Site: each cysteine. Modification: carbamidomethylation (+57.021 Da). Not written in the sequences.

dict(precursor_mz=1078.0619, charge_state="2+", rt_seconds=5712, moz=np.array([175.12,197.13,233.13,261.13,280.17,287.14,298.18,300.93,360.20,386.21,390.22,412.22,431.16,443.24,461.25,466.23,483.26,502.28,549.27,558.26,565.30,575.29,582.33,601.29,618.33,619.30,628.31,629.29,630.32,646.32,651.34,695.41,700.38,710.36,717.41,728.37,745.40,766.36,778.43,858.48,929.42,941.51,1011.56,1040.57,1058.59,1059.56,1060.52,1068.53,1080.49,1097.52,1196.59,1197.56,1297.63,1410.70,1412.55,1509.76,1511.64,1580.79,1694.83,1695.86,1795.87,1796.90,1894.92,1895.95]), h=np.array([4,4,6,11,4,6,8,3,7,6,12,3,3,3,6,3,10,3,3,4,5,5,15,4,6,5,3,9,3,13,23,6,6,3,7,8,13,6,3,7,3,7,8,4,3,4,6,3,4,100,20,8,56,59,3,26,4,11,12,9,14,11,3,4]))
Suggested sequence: YPVTNAVITVPAYFNDSQR [very strong]
Elemental formula: C98H147N25O30
Monoisotopic mass: 2154.0746 Da
Precursor error: +16.1 ppm
Share of listed intensity explained: 78%
Bonds covered: 13 of 18
Protein: Heat shock 70 kDa protein 1A (HSPA1A, P0DMV8)
Protein positions: 137-155
Organism: Homo sapiens
Precursor neutral mass: 2154.109 Da
Labelled peaks:
1097.52 → y9
1410.70 → y12
1297.63 → y11
1509.76 → y13
1196.59 → y10
582.33 → int. PVTNAV
1795.87 → y16
646.32 → b6
745.40 → b7
1694.83 → y15
390.22 → y3
261.13 → b2
1580.79 → y14
483.26 → int. PVTNA
629.29 → b6-NH3
728.37 → b7-NH3
298.18 → int. PVT
360.20 → b3
941.51 → b9-H2O
858.48 → b8
461.25 → b4
233.13 → a2
386.21 → int. VTNA
618.33 → a6
287.14 → int. TNA
766.36 → y6
575.29 → b5
280.17 → int. PVT-H2O
558.26 → b5-NH3
1080.49 → y9-NH3
197.13 → int. PV
175.12 → y1
1040.57 → b10-H2O
1058.59 → b10
412.22 → int. PVTN
628.31 → b6-H2O
443.24 → b4-H2O
929.42 → y7
549.27 → y9^2+

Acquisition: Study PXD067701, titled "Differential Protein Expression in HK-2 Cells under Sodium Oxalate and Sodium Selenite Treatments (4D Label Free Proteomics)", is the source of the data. The sample was sourced from Homo sapiens. Experimental condition: strain: HK-2; material: cells; treatment: sodium oxalate. The proteins were cleaved with trypsin. Acquisition: HCD on Q Exactive.